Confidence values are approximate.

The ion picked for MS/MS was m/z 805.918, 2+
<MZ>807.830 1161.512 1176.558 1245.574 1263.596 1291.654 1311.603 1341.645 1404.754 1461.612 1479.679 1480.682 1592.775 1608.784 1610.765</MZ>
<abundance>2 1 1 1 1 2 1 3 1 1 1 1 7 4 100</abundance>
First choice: IRPEIHENYRING
Reliability: possible
Measured neutral mass: 1609.821 Da
Ion assignments:
1291.654 b10-NH3
1341.645 y11
1404.754 b11-NH3

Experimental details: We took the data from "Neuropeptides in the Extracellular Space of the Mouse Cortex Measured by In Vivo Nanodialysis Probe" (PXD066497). Species of origin: Mus musculus. The peptides went into the measurement without being digested by a protease. Acquired on timsTOF Pro.